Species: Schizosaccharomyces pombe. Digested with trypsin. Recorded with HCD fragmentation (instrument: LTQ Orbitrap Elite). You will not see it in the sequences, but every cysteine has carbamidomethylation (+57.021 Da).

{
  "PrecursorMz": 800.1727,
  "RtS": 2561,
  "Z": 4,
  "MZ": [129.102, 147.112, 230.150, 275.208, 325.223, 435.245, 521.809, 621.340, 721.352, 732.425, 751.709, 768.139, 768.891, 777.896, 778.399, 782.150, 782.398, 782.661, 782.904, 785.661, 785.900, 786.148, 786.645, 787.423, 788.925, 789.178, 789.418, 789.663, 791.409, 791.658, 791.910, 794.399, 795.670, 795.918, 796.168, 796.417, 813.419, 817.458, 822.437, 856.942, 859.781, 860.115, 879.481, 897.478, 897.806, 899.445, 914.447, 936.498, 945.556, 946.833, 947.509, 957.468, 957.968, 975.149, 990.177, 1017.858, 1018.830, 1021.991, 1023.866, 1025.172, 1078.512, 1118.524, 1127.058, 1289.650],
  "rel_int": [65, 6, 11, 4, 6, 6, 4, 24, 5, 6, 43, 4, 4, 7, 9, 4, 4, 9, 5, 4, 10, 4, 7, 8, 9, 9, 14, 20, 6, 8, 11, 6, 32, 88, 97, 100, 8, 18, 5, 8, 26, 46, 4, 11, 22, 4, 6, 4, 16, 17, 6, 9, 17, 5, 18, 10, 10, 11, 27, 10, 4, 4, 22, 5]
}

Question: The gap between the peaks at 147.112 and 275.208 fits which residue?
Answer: Peak-to-peak difference 128.096; matches lysine (K), residue mass 128.095.

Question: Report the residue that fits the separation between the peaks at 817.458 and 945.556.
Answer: Spacing 128.098 -> lysine (K), residue mass 128.095.

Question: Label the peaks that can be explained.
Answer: 129.10: y1-H2O+, 147.11: y1+, 230.15: b2+, 275.21: y2+, 325.22: int(PVK), 435.25: y7++, 521.81: b9++, 621.34: b5+, 721.35: y12++, 732.43: y6+, 751.71: y20+++, 768.89: y13-H2O++, 777.90: y13++, 778.40: y13++ isotope, 794.40: y21+++, 795.67: parent-H2O++++, 795.92: parent-NH3++++, 796.17: parent-NH3++++ isotope, 796.42: parent-NH3++++ 2nd isotope, 813.42: y14++, 817.46: b7+, 822.44: b15++, 856.94: y15++, 859.78: y23+++, 860.12: y23+++ isotope, 897.48: y24+++, 897.81: y24+++ isotope, 899.45: b24+++, 945.56: b8+, 957.47: y17++, 957.97: y17++ isotope, 975.15: b26+++, 990.18: y26+++, 1017.86: b27+++, 1021.99: y18++, 1023.87: y27+++, 1127.06: y20++

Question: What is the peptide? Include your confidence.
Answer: KTMFLPVKPLESNSALNSQNEHTEVQKK
Certainty: 0.99